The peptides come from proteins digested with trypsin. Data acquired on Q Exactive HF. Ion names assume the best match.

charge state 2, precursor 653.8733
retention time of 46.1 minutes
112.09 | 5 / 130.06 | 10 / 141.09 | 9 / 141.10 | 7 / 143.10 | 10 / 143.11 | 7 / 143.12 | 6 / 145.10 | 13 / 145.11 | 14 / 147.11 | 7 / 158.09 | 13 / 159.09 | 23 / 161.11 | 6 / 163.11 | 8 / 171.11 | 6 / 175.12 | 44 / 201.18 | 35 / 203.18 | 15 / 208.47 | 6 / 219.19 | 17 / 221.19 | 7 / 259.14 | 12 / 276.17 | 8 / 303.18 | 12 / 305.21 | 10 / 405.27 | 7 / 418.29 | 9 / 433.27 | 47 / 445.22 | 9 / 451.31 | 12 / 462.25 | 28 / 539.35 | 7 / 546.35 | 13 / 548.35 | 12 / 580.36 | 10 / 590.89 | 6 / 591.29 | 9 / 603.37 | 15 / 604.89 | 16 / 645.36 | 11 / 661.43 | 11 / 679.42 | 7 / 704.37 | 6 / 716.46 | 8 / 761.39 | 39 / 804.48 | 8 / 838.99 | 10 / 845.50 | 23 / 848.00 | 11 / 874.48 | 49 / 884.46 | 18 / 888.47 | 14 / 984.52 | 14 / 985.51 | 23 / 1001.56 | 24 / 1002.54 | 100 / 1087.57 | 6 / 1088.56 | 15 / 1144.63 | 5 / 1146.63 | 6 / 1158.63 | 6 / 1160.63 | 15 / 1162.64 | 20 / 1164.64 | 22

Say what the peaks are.
* 175.12 = y1
* 276.17 = y2
* 462.25 = y3
* 591.29 = y4
* 704.37 = y5
* 761.39 = y6
* 874.48 = y7
* 433.27 = b1
* 546.35 = b2
* 603.37 = b3
* 716.46 = b4
* 845.50 = b5
* 158.09 = y1-NH3
* 259.14 = y2-NH3
* 445.22 = y3-NH3
* 405.27 = a1
* 645.36 = parent-NH3(2+)
* 112.09 = immonium R-NH3
* 159.09 = immonium W
* 305.21 = tag ion

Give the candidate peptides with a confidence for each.
(itraq8)-QLGLEWTR (secure, 99%)